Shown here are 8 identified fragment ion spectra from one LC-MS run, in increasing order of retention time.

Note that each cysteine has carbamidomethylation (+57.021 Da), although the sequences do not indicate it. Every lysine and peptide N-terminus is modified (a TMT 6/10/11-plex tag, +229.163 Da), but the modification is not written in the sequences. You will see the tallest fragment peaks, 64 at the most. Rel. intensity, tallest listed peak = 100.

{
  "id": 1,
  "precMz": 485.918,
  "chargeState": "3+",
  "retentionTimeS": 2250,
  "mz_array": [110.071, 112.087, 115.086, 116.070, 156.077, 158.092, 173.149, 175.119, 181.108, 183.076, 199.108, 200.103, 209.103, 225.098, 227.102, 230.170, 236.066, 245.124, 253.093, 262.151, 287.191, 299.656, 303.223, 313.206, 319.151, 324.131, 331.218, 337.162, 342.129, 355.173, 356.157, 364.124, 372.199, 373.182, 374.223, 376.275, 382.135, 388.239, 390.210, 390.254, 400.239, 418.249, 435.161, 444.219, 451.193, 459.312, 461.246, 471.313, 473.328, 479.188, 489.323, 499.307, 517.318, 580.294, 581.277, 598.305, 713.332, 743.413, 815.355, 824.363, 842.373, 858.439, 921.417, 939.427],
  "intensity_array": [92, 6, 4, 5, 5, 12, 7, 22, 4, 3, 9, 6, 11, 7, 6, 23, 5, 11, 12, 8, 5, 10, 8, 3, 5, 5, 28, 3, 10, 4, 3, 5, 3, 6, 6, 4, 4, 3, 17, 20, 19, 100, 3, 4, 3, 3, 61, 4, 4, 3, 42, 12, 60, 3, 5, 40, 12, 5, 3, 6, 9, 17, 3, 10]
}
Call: TSVPEN[Deamidated]HAQSR
Assignment confidence: 99%
Competing matches: none
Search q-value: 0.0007
Annotation: 110.071 immonium H; 112.087 immonium R-NH3; 158.092 y1-NH3; 175.119 y1; 181.108 internal-HA-CO; 199.108 internal-PE-CO; 200.103 internal-AQ; 209.103 internal-HA; 225.098 internal-N[Deamidated]H-CO; 227.102 internal-PE; 230.170 cleaved tag; 245.124 y2-NH3; 253.093 internal-N[Deamidated]H; 262.151 y2; 299.656 y5++; 303.223 a1; 324.131 internal-N[Deamidated]HA; 331.218 b1; 337.162 internal-HAQ; 342.129 internal-PEN[Deamidated]; 364.124 internal-EN[Deamidated]H-H2O; 372.199 y3-H2O; 373.182 y3-NH3; 382.135 internal-EN[Deamidated]H; 390.210 y3; 390.254 a2; 400.239 b2-H2O; 418.249 b2; 444.219 y4-NH3; 461.246 y4; 479.188 internal-PEN[Deamidated]H; 489.323 a3; 499.307 b3-H2O; 517.318 b3; 580.294 y5-H2O; 581.277 y5-NH3; 598.305 y5; 713.332 y6; 743.413 b5; 824.363 y7-H2O; 842.373 y7; 858.439 b6; 921.417 y8-H2O; 939.427 y8

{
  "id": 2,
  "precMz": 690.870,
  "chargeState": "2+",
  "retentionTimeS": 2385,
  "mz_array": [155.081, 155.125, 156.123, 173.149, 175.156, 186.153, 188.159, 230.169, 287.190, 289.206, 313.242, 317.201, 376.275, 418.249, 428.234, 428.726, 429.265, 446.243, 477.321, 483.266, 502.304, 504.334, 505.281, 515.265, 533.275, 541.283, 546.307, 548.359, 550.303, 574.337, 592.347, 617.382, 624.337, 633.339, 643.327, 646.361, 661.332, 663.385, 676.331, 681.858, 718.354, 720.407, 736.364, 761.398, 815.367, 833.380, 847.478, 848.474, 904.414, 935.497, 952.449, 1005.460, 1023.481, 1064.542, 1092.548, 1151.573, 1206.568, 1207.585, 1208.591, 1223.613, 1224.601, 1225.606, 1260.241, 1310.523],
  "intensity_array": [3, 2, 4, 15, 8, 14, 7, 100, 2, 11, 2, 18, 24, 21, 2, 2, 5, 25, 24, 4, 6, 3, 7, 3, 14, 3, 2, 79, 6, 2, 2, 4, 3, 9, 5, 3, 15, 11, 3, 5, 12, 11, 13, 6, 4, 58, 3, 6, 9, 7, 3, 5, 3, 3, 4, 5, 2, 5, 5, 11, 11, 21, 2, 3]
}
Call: SESQGN[Deamidated]ATK
Assignment confidence: 99%
Competing matches: none
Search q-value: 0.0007
Annotation: 230.169 cleaved tag; 289.206 a1; 317.201 b1; 376.275 y1; 418.249 a2; 428.234 b2-H2O; 446.243 b2; 477.321 y2; 505.281 a3; 515.265 b3-H2O; 533.275 b3; 548.359 y3; 633.339 a4; 643.327 b4-H2O; 646.361 y4-NH3; 661.332 b4; 663.385 y4; 681.858 p-H2O++; 718.354 b5; 720.407 y5; 815.367 b6-H2O; 833.380 b6; 904.414 b7; 935.497 y7; 1005.460 b8; 1064.542 y8

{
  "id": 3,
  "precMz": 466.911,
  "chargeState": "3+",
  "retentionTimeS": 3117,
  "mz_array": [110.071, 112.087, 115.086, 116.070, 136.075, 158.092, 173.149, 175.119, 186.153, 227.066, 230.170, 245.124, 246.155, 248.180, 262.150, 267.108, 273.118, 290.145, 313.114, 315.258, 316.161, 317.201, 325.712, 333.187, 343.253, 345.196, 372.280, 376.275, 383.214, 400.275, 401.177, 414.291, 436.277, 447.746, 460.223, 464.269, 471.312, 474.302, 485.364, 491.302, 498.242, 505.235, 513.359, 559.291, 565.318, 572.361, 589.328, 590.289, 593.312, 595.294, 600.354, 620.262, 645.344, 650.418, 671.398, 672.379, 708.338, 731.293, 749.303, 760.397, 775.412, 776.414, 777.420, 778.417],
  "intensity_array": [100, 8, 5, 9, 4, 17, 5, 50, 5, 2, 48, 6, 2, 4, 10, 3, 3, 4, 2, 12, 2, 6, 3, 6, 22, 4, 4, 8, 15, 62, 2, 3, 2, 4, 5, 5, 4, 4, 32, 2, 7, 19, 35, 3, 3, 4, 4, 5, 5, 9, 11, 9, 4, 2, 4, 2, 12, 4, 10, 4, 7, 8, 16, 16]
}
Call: LGIHEDSQN[Deamidated]R
Assignment confidence: 99%
Competing matches: none
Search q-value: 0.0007
Annotation: 110.071 immonium H; 112.087 immonium R-NH3; 158.092 y1-NH3; 175.119 y1; 230.170 cleaved tag; 267.108 internal-HE; 273.118 y2-NH3; 290.145 y2; 315.258 a1; 325.712 b4++; 343.253 b1; 372.280 a2; 400.275 b2; 401.177 y3-NH3; 447.746 b6++; 485.364 a3; 505.235 y4; 513.359 b3; 620.262 y5; 650.418 b4; 731.293 y6-H2O; 749.303 y6

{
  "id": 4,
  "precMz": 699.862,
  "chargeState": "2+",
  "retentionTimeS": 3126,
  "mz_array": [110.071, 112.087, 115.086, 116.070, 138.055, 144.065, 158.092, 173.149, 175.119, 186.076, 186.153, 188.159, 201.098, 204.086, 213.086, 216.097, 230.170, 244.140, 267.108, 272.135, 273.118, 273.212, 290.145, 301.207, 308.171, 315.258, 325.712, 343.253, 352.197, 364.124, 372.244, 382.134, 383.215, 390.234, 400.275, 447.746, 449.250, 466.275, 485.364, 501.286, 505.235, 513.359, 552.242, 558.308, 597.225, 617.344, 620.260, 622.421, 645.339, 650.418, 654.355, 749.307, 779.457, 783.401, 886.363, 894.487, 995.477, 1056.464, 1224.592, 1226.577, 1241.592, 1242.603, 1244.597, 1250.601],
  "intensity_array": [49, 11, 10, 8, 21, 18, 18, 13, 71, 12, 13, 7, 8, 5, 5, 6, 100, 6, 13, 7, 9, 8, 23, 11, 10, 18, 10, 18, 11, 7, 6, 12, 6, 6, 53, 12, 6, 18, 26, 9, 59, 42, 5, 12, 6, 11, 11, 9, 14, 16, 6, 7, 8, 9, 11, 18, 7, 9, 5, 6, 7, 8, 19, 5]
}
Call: LGIHEDSQN[Deamidated]R
Assignment confidence: 99%
Competing matches: none
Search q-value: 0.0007
Annotation: 110.071 immonium H; 112.087 immonium R-NH3; 158.092 y1-NH3; 175.119 y1; 216.097 internal-SQ; 230.170 cleaved tag; 267.108 internal-HE; 272.135 y2-H2O; 273.118 y2-NH3; 290.145 y2; 308.171 internal-GIH; 315.258 a1; 343.253 b1; 364.124 internal-HED-H2O; 382.134 internal-HED; 390.234 b5++; 400.275 b2; 447.746 b6++; 485.364 a3; 505.235 y4; 513.359 b3; 620.260 y5; 622.421 a4; 650.418 b4; 749.307 y6; 779.457 b5; 886.363 y7; 894.487 b6; 1056.464 y9; 1224.592 b9

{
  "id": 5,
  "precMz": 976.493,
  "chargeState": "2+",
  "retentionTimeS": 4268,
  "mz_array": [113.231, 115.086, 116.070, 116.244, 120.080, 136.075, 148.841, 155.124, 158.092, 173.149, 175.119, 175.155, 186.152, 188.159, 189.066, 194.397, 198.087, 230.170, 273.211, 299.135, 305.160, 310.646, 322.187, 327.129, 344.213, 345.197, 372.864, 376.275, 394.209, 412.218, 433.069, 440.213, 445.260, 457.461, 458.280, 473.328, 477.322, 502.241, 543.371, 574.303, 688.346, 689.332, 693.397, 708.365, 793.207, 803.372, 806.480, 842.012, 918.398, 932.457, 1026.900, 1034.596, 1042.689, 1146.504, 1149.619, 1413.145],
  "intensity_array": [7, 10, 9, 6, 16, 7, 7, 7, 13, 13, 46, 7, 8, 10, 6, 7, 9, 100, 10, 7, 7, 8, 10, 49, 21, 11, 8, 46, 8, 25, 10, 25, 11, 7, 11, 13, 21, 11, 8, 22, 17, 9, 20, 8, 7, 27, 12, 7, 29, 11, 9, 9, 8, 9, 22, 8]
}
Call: NTENN[Deamidated]DVEISETK
Assignment confidence: 95%
Competing matches: none
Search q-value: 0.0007
Annotation: 230.170 cleaved tag; 344.213 b1; 376.275 y1; 445.260 b2; 477.322 y2; 574.303 b3; 688.346 b4; 693.397 y4; 803.372 b5; 806.480 y5; 918.398 b6; 1034.596 y7; 1146.504 b8; 1149.619 y8

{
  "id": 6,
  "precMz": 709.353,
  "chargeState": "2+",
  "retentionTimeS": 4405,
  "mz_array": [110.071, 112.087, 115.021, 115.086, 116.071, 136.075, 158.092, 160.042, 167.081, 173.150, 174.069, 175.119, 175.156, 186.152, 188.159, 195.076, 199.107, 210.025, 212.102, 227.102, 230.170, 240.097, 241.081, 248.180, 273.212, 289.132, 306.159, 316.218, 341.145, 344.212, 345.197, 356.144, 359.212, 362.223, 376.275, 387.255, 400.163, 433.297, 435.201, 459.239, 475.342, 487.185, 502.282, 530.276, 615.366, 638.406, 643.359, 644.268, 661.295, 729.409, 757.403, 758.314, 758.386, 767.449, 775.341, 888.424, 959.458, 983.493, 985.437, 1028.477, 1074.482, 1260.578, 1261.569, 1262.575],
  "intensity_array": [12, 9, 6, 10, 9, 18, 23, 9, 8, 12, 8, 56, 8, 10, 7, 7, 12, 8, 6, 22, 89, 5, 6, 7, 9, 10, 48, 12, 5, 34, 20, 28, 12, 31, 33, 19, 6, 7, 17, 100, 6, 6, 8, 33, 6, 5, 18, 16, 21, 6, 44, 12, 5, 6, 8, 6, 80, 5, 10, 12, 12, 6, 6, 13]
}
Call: NN[Deamidated]ALNPEEMR
Assignment confidence: 98%
Competing matches: none
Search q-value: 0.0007
Annotation: 112.087 immonium R-NH3; 158.092 y1-NH3; 175.119 y1; 199.107 internal-PE-CO; 212.102 internal-NP; 227.102 internal-PE; 230.170 cleaved tag; 289.132 y2-NH3; 306.159 y2; 316.218 a1; 341.145 internal-NPE; 344.212 b1; 356.144 internal-PEE; 435.201 y3; 459.239 b2; 487.185 internal-PEEM; 502.282 a3; 530.276 b3; 615.366 a4; 643.359 b4; 644.268 y5-NH3; 661.295 y5; 729.409 a5; 757.403 b5; 758.314 y6-NH3; 775.341 y6; 888.424 y7; 959.458 y8; 983.493 b7; 1074.482 y9

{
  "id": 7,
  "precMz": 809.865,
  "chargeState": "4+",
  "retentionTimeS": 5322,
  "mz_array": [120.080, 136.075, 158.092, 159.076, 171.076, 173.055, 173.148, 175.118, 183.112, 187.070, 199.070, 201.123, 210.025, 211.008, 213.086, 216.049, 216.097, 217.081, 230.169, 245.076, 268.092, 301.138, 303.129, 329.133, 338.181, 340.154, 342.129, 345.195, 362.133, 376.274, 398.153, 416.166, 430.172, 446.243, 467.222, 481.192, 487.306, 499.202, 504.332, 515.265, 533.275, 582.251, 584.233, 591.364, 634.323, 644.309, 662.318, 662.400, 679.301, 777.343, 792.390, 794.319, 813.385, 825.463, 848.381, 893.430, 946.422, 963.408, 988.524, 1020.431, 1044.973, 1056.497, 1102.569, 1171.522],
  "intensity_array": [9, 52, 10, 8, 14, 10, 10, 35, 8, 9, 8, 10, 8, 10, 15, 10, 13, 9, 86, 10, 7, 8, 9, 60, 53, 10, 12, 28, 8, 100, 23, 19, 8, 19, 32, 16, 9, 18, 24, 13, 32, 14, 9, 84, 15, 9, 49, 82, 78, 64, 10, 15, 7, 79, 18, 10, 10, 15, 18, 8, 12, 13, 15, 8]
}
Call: DTSEN[Deamidated]ADGQSDENKDDYTIPDEYR
Assignment confidence: 99%
Competing matches: none
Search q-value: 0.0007
Annotation: 136.075 immonium Y; 158.092 y1-NH3; 175.118 y1; 230.169 cleaved tag; 338.181 y2; 340.154 y5++; 342.129 internal-PDE; 345.195 b1; 446.243 b2; 467.222 y3; 515.265 b3-H2O; 533.275 b3; 582.251 y4; 634.323 a4; 644.309 b4-H2O; 662.318 b4; 679.301 y5; 777.343 b5; 792.390 y6; 848.381 b6; 893.430 y7; 963.408 b7; 1020.431 b8; 1044.973 y15++; 1056.497 y8; 1171.522 y9

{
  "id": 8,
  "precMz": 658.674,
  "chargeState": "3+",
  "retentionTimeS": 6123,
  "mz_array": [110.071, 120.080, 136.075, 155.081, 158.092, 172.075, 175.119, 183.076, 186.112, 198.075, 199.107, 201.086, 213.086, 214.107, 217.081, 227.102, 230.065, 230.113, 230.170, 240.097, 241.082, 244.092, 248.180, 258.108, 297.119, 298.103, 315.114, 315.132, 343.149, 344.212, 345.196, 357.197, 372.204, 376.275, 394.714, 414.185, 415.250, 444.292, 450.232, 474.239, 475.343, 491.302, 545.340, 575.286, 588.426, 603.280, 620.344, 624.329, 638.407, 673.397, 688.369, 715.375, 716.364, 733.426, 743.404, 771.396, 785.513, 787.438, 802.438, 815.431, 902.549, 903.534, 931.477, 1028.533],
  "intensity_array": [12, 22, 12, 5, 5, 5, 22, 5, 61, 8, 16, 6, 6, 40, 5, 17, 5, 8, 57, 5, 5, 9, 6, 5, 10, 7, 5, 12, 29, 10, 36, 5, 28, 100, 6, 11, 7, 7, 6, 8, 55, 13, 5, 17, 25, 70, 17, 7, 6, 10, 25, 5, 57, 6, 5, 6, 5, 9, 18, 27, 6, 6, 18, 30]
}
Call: N[Deamidated]EEIVMPEEQTGLVR
Assignment confidence: 99%
Competing matches: none
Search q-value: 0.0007
Annotation: 158.092 y1-NH3; 175.119 y1; 230.170 cleaved tag; 345.196 b1; 444.292 y4; 474.239 b2; 545.340 y5; 575.286 a3; 603.280 b3; 673.397 y6; 688.369 a4; 716.364 b4; 787.438 a5; 802.438 y7; 815.431 b5; 931.477 y8; 1028.533 y9

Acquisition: The sample analysed here came from Homo sapiens. The protein sample was treated with trypsin for digestion. Spectra from Q Exactive.